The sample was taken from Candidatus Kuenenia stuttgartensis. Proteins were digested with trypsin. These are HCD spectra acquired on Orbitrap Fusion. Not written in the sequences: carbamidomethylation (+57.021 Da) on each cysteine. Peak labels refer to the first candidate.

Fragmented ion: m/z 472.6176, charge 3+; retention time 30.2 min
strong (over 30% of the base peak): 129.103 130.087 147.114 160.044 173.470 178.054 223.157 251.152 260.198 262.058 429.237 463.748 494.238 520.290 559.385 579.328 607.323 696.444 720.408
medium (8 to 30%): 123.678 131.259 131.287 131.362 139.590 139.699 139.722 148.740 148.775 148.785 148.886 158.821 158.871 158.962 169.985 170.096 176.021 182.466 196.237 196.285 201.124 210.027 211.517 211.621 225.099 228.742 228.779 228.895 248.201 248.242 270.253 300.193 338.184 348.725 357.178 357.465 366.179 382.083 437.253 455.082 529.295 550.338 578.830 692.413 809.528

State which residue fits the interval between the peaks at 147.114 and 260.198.
It works out to 113.084, which fits leucine or isoleucine (L/I) (residue mass 113.084).

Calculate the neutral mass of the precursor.
A neutral mass of 1414.831 Da follows from (m/z − 1.00728) × 3.

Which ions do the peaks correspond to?
129.103 = y_1-H2O, 130.087 = y_1-NH3, 147.114 = y_1, 201.124 = internal-SI, 223.157 = a_2, 225.099 = internal-HS, 251.152 = b_2, 260.198 = y_2, 300.193 = internal-SIV, 338.184 = a_3, 348.725 = y_6++, 357.178 = internal-LDAG, 366.179 = b_3, 429.237 = b_8++, 437.253 = internal-HSIV, 463.748 = b_9-H2O++, 494.238 = b_5, 520.290 = b_10-H2O++, 529.295 = b_10++, 559.385 = y_5, 578.830 = b_11++, 579.328 = a_6, 607.323 = b_6, 692.413 = a_7, 696.444 = y_6, 720.408 = b_7, 809.528 = y_7

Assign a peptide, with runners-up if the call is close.
HLDAGILHSIVLK (0.99)

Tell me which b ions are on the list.
b2, b3, b5, b6, b7, b8, b10 and b11.

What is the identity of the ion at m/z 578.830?
What appears at m/z 578.830 is b_11++, namely the first 11 residues (HLDAGILHSIV), charge 2+.

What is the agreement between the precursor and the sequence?
That is an error of +0.9 ppm, since the calculated m/z is 472.6172.